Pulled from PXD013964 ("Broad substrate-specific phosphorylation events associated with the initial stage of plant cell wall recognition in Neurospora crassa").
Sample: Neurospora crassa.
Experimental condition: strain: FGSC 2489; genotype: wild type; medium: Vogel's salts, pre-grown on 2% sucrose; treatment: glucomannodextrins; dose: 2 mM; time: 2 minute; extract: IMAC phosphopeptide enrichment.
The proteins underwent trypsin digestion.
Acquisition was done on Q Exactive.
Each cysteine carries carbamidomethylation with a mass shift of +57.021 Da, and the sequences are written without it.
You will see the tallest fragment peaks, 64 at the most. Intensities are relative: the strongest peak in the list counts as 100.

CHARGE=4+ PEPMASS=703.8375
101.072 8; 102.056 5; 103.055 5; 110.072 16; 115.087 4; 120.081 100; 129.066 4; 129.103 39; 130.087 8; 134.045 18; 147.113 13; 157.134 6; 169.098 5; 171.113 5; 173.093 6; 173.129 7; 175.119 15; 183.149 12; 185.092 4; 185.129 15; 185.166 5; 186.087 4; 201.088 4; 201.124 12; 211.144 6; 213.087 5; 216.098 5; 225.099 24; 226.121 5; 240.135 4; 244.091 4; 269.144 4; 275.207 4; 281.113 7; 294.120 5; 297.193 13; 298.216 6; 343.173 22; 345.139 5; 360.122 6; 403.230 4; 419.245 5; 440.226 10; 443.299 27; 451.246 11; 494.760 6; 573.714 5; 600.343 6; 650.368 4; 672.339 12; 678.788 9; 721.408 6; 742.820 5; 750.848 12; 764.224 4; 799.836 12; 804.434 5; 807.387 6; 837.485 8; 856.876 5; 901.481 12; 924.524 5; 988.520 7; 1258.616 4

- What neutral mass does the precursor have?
  With 1.00728 as the proton mass, (m/z − 1.00728) × 4 = 2811.321 Da.

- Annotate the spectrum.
  y1-H2O 129.103
y4 443.299
b2 225.099
immonium H 110.072
int PAK 297.193
y1 147.113
b14-H3PO4 2+ 750.848
b14 2+ 799.836
y8 901.481
y8 2+ 451.246
b11 2+ 678.788
y8-CH4SO 837.485
immonium Q 101.072
y1-NH3 130.087
y9 988.520
b15-H3PO4 2+ 807.387
int PDM(+15.99) 360.122
y9 2+ 494.760
immonium E 102.056
b9 2+ 573.714
y9-CH4SO 924.524
b12 2+ 742.820
b3-H3PO4 294.120
y7 804.434
y8-CH4SO 2+ 419.245
b6 764.224
y2 275.207

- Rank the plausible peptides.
  SHS(+79.97)EDQPREPIQGGLLSPDM(+15.99)VPAKK
Reliability: 95%

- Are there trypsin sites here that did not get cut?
  No cut occurred after R8 and K24, so the count is 2.

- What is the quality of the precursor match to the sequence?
  From the calculated m/z, 703.8388, an error of -1.9 ppm follows.

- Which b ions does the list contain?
  b2, b6, b9, b11, b12 and b14.